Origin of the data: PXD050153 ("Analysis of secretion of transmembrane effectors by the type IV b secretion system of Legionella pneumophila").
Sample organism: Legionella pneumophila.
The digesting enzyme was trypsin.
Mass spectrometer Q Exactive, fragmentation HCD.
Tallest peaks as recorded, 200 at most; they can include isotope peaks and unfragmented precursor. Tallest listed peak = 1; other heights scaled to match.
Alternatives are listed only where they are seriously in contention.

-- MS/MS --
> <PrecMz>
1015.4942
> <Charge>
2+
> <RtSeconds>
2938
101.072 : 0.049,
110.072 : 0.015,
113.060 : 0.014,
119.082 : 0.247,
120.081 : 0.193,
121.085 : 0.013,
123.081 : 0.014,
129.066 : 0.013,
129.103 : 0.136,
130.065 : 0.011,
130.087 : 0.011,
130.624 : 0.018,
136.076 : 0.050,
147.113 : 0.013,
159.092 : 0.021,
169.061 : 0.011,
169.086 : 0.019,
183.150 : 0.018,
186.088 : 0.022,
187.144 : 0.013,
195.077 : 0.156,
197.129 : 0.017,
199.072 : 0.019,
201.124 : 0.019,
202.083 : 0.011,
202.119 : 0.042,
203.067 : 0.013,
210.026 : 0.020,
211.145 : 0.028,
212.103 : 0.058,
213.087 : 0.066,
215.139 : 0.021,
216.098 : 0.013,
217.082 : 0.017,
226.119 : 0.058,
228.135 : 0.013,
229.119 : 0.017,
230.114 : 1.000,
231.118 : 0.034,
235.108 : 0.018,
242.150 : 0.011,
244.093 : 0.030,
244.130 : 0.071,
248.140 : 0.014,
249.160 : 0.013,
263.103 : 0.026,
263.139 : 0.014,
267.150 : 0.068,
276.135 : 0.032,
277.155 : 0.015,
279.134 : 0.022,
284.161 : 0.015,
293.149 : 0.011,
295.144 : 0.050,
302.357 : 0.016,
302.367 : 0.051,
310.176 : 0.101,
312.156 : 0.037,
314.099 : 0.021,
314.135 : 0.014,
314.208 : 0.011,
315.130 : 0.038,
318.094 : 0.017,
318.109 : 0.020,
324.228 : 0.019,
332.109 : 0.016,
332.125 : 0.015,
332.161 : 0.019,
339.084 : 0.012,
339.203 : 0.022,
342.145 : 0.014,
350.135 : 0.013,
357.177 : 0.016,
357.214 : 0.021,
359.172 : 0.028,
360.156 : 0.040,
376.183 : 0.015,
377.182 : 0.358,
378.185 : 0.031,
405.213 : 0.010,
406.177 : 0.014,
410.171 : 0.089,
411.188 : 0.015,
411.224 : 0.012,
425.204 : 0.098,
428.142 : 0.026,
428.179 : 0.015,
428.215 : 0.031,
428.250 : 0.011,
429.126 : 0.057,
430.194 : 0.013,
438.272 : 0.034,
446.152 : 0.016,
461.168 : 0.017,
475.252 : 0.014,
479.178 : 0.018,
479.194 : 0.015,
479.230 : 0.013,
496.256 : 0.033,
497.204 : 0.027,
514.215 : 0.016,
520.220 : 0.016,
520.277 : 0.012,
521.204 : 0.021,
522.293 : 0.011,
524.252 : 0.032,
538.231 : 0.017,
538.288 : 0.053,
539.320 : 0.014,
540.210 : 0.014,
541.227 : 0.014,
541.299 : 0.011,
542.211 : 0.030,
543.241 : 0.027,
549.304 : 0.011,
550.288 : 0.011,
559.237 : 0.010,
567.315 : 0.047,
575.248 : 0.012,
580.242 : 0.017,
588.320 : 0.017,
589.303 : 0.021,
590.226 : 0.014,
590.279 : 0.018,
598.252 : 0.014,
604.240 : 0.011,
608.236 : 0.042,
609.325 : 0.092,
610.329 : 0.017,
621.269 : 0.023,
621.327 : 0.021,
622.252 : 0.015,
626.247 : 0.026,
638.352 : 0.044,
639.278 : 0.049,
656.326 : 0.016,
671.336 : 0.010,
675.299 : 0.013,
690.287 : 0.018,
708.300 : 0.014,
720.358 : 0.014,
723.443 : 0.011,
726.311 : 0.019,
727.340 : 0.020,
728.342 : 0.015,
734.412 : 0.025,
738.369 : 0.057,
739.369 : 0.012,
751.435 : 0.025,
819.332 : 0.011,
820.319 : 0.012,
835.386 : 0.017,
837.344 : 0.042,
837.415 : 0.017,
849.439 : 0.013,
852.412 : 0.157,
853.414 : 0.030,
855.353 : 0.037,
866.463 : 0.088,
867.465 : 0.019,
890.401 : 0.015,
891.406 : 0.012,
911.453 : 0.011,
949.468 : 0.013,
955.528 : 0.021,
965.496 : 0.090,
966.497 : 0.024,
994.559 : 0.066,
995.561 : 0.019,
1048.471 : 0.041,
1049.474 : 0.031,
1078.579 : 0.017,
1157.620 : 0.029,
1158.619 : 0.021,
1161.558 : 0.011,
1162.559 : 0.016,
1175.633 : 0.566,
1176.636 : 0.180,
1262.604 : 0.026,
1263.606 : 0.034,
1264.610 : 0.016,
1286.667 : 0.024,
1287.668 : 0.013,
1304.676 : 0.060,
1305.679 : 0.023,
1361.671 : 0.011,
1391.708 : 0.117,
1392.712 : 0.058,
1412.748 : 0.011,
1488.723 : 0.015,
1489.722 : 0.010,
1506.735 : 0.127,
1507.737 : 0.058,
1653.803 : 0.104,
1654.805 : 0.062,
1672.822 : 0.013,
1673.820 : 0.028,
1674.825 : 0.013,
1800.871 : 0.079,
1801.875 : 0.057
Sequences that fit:
- TQFFDSEPLLNEALDKY (0.99)
Mods: none
Monoisotopic mass: 2028.9680 Da
Backbone bonds with an ion: 14 of 16
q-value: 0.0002
Observed mass: 2028.974 Da
Termini: one end was not made by the enzyme
Order not shown by the fragments: T1-Q2, K16-Y17
What each peak is: y2 = 310.176; y3 = 425.204; y4 = 538.288; y5 = 609.325; y6 = 738.369; y7 = 852.412; y8 = 965.496; y9 = 1078.579; y10 = 1175.633; y10²⁺ = 588.320; y11 = 1304.676; y12 = 1391.708; y13 = 1506.735; y14 = 1653.803; y15 = 1800.871; b2 = 230.114; b3 = 377.182; b4 = 524.252; b5 = 639.278; b6 = 726.311; b7 = 855.353; y2-NH3 = 293.149; y4-H2O = 520.277; y6-H2O = 720.358; y7-NH3 = 835.386; y10-H2O = 1157.620; y11-H2O = 1286.667; y13-H2O = 1488.723; b2-H2O = 212.103; b2-NH3 = 213.087; b3-H2O = 359.172; b3-NH3 = 360.156; b5-H2O = 621.269; b5-NH3 = 622.252; b6-H2O = 708.300; b7-H2O = 837.344; b9-NH3 = 1048.471; b10-NH3 = 1161.558; a2 = 202.119; a4 = 496.256; int. PL-CO = 183.150; int. SE-H2O = 199.072; int. LD-CO = 201.124; int. DS = 203.067; int. PL = 211.145; int. NE-CO = 216.098; int. SE = 217.082; int. LN = 228.135; int. LD = 229.119; int. FD-CO = 235.108; int. NE = 244.093; int. DK = 244.130; int. QF-CO = 248.140; int. FD = 263.103; int. FF-CO = 267.150; int. QF = 276.135; int. FF = 295.144; int. DSE-H2O = 314.099; int. SEP = 314.135; int. NEA = 315.130; int. PLL = 324.228; int. DSE = 332.109; int. FDS-H2O = 332.125; int. FDS = 350.135; int. LNE = 357.177; int. LDK = 357.214; int. FFD = 410.171; int. LNEA = 428.215; int. ALDK = 428.250; int. PLLN = 438.272; int. FDSE = 479.178; int. FFDS = 497.204; int. QFFD = 538.231; int. PLLNE = 567.315; int. PLLNEA = 638.352; immonium Q = 101.072; immonium F = 120.081; immonium Y = 136.076; immonium F isotope = 121.085; b2 isotope = 231.118; b3 isotope = 378.185; y5 isotope = 610.329; y6 isotope = 739.369; y7 isotope = 853.414; y8 isotope = 966.497; b9-NH3 isotope = 1049.474; y10-H2O isotope = 1158.619; y10 isotope = 1176.636; y11-H2O isotope = 1287.668; y11 isotope = 1305.679; y12 isotope = 1392.712; y13-H2O isotope = 1489.722; y13 isotope = 1507.737; y14 isotope = 1654.805; y15 isotope = 1801.875